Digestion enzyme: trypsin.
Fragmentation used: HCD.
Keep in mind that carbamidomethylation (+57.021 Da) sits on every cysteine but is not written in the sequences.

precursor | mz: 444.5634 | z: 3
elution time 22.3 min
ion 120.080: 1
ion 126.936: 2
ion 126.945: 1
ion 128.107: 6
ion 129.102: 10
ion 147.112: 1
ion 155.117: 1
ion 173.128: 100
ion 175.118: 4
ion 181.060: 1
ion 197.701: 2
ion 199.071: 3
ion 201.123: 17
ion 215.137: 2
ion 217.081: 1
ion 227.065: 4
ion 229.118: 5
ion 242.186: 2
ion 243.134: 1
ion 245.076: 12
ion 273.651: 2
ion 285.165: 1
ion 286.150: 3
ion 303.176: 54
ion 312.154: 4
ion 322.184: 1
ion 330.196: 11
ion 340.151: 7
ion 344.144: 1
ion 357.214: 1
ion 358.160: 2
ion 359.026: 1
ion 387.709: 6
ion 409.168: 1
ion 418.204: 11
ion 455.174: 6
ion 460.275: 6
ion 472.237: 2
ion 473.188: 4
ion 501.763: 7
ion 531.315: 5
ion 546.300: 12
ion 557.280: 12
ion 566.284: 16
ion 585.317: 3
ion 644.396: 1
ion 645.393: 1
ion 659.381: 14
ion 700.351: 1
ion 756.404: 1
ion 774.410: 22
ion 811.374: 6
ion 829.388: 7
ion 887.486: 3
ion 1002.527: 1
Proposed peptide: SIEDIDLKDQR
Probability correct: 0.99
Other contenders: none found
Modified residues: none
Molecular formula: C55H94N16O22
Theoretical neutral mass: 1330.6729 Da
Precursor mass error: -3.4 ppm
Backbone bonds with an ion: 9 of 10
Measured neutral mass: 1330.668 Da
Stretches of unproven order: S1-I2
Fragment matches:
ion 120.080: 1 = n/a
ion 126.936: 2 = n/a
ion 126.945: 1 = n/a
ion 128.107: 6 = n/a
ion 129.102: 10 = n/a
ion 147.112: 1 = n/a
ion 155.117: 1 = n/a
ion 173.128: 100 = a(2)
ion 175.118: 4 = y(1)
ion 181.060: 1 = n/a
ion 197.701: 2 = n/a
ion 199.071: 3 = n/a
ion 201.123: 17 = b(2)
ion 215.137: 2 = internal-IE-CO
ion 217.081: 1 = internal-ED-CO
ion 227.065: 4 = internal-ED-H2O
ion 229.118: 5 = internal-DI
ion 242.186: 2 = internal-LK
ion 243.134: 1 = internal-IE
ion 245.076: 12 = internal-ED
ion 273.651: 2 = y(4)(2+)
ion 285.165: 1 = y(2)-H2O
ion 286.150: 3 = y(2)-NH3
ion 303.176: 54 = y(2)
ion 312.154: 4 = b(3)-H2O
ion 322.184: 1 = n/a
ion 330.196: 11 = y(5)(2+)
ion 340.151: 7 = internal-IED-H2O
ion 344.144: 1 = internal-DID
ion 357.214: 1 = internal-DLK
ion 358.160: 2 = internal-IED
ion 359.026: 1 = n/a
ion 387.709: 6 = y(6)(2+)
ion 409.168: 1 = n/a
ion 418.204: 11 = y(3)
ion 455.174: 6 = n/a
ion 460.275: 6 = n/a
ion 472.237: 2 = internal-DLKD
ion 473.188: 4 = internal-EDID
ion 501.763: 7 = y(8)(2+)
ion 531.315: 5 = n/a
ion 546.300: 12 = y(4)
ion 557.280: 12 = y(9)-H2O(2+)
ion 566.284: 16 = y(9)(2+)
ion 585.317: 3 = n/a
ion 644.396: 1 = n/a
ion 645.393: 1 = n/a
ion 659.381: 14 = y(5)
ion 700.351: 1 = n/a
ion 756.404: 1 = y(6)-H2O
ion 774.410: 22 = y(6)
ion 811.374: 6 = n/a
ion 829.388: 7 = n/a
ion 887.486: 3 = y(7)
ion 1002.527: 1 = y(8)